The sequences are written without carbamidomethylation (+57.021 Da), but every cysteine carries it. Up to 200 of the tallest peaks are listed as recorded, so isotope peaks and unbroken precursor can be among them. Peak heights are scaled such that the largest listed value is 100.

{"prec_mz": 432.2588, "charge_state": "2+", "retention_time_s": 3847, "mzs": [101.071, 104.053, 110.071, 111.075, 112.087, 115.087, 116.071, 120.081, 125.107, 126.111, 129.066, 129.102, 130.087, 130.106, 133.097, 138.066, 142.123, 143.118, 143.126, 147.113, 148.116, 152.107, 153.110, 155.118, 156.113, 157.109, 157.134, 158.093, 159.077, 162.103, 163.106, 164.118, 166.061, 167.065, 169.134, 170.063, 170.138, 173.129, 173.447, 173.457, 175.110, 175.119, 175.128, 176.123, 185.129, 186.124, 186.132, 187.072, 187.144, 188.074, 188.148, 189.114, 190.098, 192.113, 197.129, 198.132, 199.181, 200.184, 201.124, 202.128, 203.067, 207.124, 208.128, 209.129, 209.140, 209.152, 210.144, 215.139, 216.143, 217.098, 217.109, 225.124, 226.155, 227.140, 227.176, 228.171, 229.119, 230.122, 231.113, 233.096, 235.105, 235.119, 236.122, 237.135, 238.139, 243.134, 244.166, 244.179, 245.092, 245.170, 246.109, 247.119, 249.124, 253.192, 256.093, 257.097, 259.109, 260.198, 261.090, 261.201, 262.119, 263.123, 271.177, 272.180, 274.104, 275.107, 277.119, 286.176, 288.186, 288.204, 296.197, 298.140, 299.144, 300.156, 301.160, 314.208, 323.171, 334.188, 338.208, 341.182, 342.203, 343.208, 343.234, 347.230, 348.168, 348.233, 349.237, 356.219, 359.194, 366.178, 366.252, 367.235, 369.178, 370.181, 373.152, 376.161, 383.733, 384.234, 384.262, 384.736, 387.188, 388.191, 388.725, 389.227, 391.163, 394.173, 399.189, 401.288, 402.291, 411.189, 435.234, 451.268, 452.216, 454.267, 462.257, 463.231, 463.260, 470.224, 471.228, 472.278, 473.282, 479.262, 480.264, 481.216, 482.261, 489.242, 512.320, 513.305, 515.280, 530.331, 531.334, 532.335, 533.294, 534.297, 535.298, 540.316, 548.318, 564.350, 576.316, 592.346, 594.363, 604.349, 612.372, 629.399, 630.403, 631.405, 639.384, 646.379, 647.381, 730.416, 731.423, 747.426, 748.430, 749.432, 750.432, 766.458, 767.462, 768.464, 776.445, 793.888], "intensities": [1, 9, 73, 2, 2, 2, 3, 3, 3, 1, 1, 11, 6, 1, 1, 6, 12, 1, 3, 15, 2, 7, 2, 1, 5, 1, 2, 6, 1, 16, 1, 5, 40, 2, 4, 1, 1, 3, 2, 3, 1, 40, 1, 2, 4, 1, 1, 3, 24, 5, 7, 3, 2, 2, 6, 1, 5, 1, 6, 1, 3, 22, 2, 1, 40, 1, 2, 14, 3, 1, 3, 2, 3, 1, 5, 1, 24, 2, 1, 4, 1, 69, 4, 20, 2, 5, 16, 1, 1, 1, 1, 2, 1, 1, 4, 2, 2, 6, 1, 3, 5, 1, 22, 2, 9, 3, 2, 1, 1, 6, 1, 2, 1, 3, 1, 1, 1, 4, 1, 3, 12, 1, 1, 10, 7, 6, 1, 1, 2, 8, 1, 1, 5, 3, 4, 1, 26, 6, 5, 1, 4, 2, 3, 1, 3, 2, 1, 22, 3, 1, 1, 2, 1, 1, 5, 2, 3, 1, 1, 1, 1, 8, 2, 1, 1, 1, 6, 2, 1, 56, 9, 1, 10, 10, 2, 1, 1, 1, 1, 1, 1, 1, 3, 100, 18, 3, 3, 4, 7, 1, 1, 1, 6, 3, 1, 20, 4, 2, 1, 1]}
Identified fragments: 175.119 [y(1)]; 288.204 [y(2)]; 401.288 [y(3)]; 530.331 [y(4)]; 629.399 [y(5)]; 766.458 [y(6)]; 383.733 [y(6)²⁺]; 235.119 [b(2)]; 334.188 [b(3)]; 463.231 [b(4)]; 576.316 [b(5)]; 157.109 [y(1)-H2O]; 158.093 [y(1)-NH3]; 271.177 [y(2)-NH3]; 384.262 [y(3)-NH3]; 512.320 [y(4)-H2O]; 513.305 [y(4)-NH3]; 612.372 [y(5)-NH3]; 217.109 [b(2)-H2O]; 207.124 [a(2)]; 435.234 [a(4)]; 548.318 [a(5)]; 199.181 [int II-CO]; 201.124 [int VE-CO]; 209.140 [int HV-CO]; 215.139 [int EI-CO]; 225.124 [int EI-H2O]; 227.176 [int II]; 229.119 [int VE]; 237.135 [int HV]; 243.134 [int EI]; 338.208 [int EII-H2O]; 342.203 [int VEI]; 348.168 [int HVE-H2O]; 356.219 [int EII]; 366.178 [int HVE]; 479.262 [int HVEI]; 110.071 [immonium H]; 112.087 [immonium R-NH3]; 111.075 [immonium H M+1]; 176.123 [y(1) M+1]; 200.184 [int II-CO M+1]; 202.128 [int VE-CO M+1]; 208.128 [a(2) M+1]; 210.144 [int HV-CO M+1]; 216.143 [int EI-CO M+1]; 230.122 [int VE M+1]; 236.122 [b(2) M+1]; 238.139 [int HV M+1]; 272.180 [y(2)-NH3 M+1]; 343.208 [int VEI M+1]; 384.234 [y(6)²⁺ M+1]; 384.736 [y(6)²⁺ M+2]; 402.291 [y(3) M+1]; 480.264 [int HVEI M+1]; 531.334 [y(4) M+1]; 532.335 [y(4) M+2]; 630.403 [y(5) M+1]; 631.405 [y(5) M+2]; 767.462 [y(6) M+1]; 768.464 [y(6) M+2]
Candidate sequences: {"PHVEIIR": 0.99}
Formula: C39H66N12O10 | Share of listed intensity explained: 61% | Bonds covered: 6 of 6 | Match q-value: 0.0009 | Protein: L-lysine 2,3-aminomutase (kamA, Q8RHX4) | Location: 194-200 | Taxon: Fusobacterium nucleatum | Observed mass: 862.503 Da | Termini: one end was not made by the enzyme | Residues whose order the peaks leave open: none

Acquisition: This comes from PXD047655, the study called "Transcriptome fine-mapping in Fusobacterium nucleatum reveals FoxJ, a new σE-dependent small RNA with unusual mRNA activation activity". Sampled organism(s): Fusobacterium nucleatum subsp. nucleatum ATCC 23726. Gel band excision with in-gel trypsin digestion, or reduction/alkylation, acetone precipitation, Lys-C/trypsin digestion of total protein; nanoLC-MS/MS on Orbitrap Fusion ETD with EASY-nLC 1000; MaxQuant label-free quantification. The sample: strain: ATCC 23726; material: cells; genome: NZ_CP028109.1. Digestion of the proteins employed trypsin. Spectra from Orbitrap Fusion, fragmentation method HCD.